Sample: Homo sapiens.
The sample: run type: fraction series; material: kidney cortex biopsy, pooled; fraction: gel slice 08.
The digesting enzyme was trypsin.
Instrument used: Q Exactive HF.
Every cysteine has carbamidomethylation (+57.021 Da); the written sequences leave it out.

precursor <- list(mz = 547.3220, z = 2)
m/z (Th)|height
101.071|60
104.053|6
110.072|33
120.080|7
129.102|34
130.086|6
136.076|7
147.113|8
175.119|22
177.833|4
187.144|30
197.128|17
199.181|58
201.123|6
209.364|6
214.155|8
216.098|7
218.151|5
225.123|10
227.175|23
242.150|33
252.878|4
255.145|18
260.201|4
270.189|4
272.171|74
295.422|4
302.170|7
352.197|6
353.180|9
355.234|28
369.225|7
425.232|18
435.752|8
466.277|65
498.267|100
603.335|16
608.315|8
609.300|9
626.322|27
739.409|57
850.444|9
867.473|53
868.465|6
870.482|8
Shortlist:
  LLQLQPEPR (very high)
Mods: none | Error: +0.3 ppm | Bond coverage: 6 of 8 | Protein match: Cytosolic phospholipase A2 zeta (PLA2G4F, Q68DD2) | Position in protein: 544-552 | Organism: Homo sapiens | Precursor neutral mass: 1092.629 Da | Order not fixed by the main ion series: P6-E7
Peak annotations:
101.071: Q immonium
175.119: y1
199.181: a2
214.155: internal LQ-CO
227.175: b2
242.150: internal LQ
255.145: y2-NH3
272.171: y2
355.234: b3
425.232: y7-H2O^2+
498.267: y4
608.315: y5-H2O
609.300: y5-NH3
626.322: y5
739.409: y6
850.444: y7-NH3
867.473: y7